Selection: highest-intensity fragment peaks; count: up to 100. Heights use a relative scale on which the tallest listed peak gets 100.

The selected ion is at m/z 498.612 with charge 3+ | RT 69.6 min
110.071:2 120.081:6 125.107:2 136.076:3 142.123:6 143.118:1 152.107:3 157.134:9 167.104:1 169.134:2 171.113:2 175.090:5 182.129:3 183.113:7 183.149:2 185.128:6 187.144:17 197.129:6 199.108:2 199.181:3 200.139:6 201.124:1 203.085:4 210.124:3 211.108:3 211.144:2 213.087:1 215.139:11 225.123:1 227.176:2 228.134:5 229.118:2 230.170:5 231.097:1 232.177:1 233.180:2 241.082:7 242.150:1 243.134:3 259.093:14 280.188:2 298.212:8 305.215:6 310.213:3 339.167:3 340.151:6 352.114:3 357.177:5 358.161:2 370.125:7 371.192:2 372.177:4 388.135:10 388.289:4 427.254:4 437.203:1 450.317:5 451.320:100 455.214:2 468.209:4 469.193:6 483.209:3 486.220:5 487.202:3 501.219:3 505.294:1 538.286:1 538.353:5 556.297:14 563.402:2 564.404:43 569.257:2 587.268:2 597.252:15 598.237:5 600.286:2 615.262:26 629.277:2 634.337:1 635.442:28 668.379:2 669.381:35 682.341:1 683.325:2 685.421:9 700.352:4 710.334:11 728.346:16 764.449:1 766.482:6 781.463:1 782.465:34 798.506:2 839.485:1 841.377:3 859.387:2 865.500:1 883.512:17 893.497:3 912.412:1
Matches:
#1 QVEEEIMALK(tmtpro): high, 99%
Modifications: a TMTpro tag on K10 | Chemical formula: C59[13C]7H113N13[15N]2O21S | Calculated mass: 1492.8132 Da | Source protein: Plectin (Plec, P30427) | Residues: 2062-2071 | Taxon: Rattus norvegicus
Annotation:
int. AL-28 157.134
int. MA-28 175.090
int. AL 185.128
a2 200.139
int. VE-28 201.124
int. MA 203.085
b2-18 210.124
b2-17 211.108
int. EI-28 215.139
int. EI-18 225.123
b2 228.134
int. VE 229.118
int. EE-28 231.097
int. EE-18 241.082
int. EI 243.134
int. EE 259.093
intact tag 305.215
b3-18 339.167
b3-17 340.151
b3 357.177
int. VEE 358.161
int. EEE-18 370.125
int. EEI 372.177
int. EEE 388.135
y1 451.320
b4-18 468.209
b4-17 469.193
b4 486.220
int. VEEE 487.202
int. EEEI 501.219
y2 564.404
a5 587.268
b5-18 597.252
b5-17 598.237
b5 615.262
y3 635.442
a6 700.352
b6-18 710.334
b6 728.346
y4 766.482
b7-18 841.377
b7 859.387
b8-18 912.412

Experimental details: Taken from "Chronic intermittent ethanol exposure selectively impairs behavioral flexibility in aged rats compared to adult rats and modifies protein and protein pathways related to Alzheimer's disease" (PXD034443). Origin (species): Rattus norvegicus. Recorded for this sample: material: hippocampus; time: young adult (8 weeks old at start); tmt mix: ethanol gavage and water gavage rats; fraction: 11. For digestion, trypsin was used. Data acquired on Q Exactive HF.